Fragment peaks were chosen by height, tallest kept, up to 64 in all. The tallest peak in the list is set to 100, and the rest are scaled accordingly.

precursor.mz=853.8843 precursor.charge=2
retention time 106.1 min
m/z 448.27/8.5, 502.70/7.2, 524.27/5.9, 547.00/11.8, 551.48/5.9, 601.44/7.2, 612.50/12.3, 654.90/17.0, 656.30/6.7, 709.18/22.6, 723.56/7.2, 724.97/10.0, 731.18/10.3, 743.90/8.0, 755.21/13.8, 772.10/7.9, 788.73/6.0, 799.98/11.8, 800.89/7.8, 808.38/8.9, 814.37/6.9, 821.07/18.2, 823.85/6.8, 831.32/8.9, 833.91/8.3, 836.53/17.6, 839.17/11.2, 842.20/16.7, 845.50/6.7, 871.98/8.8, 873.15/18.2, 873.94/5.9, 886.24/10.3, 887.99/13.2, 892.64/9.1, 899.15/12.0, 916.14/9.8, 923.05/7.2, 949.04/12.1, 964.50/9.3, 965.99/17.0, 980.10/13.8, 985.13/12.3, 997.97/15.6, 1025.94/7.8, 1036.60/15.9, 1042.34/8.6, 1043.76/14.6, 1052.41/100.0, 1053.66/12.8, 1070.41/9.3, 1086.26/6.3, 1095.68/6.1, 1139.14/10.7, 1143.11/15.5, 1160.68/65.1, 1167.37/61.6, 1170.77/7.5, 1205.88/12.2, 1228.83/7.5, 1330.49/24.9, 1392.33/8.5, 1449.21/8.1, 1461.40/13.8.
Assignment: MNMYDPFVYEQAAK (prob. 99%)
Modifications: none
Molecular formula: C77H111N17O23S2
Calculated monoisotopic mass: 1705.7480 Da
Precursor mass error: +3.5 ppm
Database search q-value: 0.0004
Protein's organism: Eubacterium maltosivorans
Interpreted peaks: y(6) = 709.18 | y(7) = 808.38 | y(9) = 1052.41 | y(10) = 1167.37 | y(11) = 1330.49 | y(12) 2+ = 731.18 | y(13) 2+ = 788.73 | b(5) = 654.90 | b(7) = 899.15 | y(12) or a(12) = 1461.40

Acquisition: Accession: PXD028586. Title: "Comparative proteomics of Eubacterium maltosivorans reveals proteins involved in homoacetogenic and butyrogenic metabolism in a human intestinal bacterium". Organism(s): Eubacterium maltosivorans. Eubacterium maltosivorans, a human intestinal acetogen, was grown on lactate plus acetate, on H2/CO2, or on glucose to find proteins involved in lactate use and in the Wood-Ljungdahl pathway. Cell proteomes from each growth condition (three biological replicates each) were compared. Experimental condition: material: cells; time: late exponential phase. Cleavage enzyme: trypsin. For these measurements the instrument was LTQ Orbitrap and fragmentation was done by CID. Expect fragment mass errors of up to 0.5 m/z.